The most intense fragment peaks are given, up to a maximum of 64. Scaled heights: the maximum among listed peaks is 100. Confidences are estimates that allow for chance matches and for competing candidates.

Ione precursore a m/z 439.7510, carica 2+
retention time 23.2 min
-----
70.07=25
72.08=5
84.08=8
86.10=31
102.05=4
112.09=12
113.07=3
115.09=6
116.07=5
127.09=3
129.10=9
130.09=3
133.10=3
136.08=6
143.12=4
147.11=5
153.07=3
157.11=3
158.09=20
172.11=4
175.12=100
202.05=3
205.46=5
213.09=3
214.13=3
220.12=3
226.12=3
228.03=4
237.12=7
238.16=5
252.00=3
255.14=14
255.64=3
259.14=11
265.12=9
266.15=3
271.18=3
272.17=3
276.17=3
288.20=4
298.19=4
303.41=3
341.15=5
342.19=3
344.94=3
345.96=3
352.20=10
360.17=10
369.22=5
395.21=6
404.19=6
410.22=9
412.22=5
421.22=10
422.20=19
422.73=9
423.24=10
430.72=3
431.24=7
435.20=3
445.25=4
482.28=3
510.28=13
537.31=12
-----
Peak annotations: Imm-P (70.07), Imm-R-NH3 (112.09), y1-H2O (157.11), y1-NH3 (158.09), y1 (175.12), b1 (214.13), int QP (226.12), y2-NH3 (255.14), b4^2+ (255.64), int PAP (266.15), y2 (272.17), b2 (342.19), y3-NH3 (352.20), y3 (369.22), y4-NH3 (423.24), precursor-NH3^2+ (431.24), a4 (482.28), b4 (510.28), y5 (537.31)
Peptide matches:
- (cam)-RQPAPPR (80%)
- something else (20%)
Precursor neutral mass: 877.487 Da

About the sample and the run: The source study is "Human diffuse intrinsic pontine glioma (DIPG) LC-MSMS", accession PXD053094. The sample material stems from Homo sapiens. Conditions of this sample: material: anti-Flag immunoprecipitate from whole-cell lysate; extract: Flag affinity pull-down, SDS-PAGE gel bands. Proteins were digested with trypsin. Spectra were recorded on Q Exactive HF using HCD fragmentation.